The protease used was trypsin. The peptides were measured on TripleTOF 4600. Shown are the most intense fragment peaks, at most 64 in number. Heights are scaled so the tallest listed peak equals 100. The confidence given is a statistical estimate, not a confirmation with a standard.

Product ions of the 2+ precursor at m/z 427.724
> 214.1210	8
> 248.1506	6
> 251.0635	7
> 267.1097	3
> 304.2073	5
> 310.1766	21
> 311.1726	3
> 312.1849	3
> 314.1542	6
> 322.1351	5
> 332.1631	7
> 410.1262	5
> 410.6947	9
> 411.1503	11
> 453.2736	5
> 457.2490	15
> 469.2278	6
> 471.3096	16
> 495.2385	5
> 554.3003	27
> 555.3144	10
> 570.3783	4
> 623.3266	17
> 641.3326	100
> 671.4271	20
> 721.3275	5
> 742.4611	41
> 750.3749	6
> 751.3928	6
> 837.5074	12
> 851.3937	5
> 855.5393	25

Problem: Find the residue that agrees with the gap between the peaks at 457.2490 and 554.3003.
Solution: A difference of 97.0513 is observed; it matches proline (P), residue mass 97.0528.

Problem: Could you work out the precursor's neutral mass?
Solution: It is 853.433 Da, since (m/z − 1.00728) × 2 gives that value.

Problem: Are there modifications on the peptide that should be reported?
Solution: No, none.

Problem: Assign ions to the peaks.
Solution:
- 641.3326: y5
- 554.3003: y4
- 310.1766: y2
- 623.3266: y5-18
- 457.2490: y3
- 214.1210: b2
- 332.1631: int. SPF
- 314.1542: int. SPF-18

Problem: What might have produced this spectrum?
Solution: NVSPFYK, 0.98

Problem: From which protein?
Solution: Large ribosomal subunit protein uL3m (mrpl3.L, A0A8J0VNS6), residues 164 to 170; it is shared, with other genes numbering 3.